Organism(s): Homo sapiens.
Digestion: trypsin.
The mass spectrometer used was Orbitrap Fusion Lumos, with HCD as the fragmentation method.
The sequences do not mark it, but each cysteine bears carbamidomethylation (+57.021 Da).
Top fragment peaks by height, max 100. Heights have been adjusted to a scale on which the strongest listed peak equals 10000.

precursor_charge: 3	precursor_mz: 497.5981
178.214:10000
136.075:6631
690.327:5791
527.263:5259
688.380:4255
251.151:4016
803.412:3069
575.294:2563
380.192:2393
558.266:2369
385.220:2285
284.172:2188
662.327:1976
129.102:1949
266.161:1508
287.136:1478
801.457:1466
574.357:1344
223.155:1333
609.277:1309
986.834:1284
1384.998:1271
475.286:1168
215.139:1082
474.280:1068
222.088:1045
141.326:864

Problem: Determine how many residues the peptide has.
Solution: Number of residues: 11.

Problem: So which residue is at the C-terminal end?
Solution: It is lysine (K).

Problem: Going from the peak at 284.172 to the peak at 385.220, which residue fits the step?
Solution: For a gap of 101.048, the match is threonine (T), with residue mass 101.048.

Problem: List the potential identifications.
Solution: HLEFYLLW[Trp->Kynurenin]THK
Assignment confidence: 90%

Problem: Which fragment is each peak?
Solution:
- 129.10: y1-H2O+
- 136.08: Imm-Y
- 223.16: a2+
- 251.15: b2+
- 266.16: y2-H2O+
- 284.17: y2+
- 380.19: b3+
- 385.22: y3+
- 527.26: b4+
- 558.27: y4-NH3+
- 575.29: y4+
- 662.33: a5+
- 688.38: y5+
- 690.33: b5+
- 801.46: y6+
- 803.41: b6+

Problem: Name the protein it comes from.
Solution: Periodic tryptophan protein 2 homolog (PWP2, Q15269), residues 815 to 825.

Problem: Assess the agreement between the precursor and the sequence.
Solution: Theoretical m/z 497.5979; mass error +0.5 ppm.

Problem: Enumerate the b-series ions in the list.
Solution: b2, b3, b4, b5 and b6.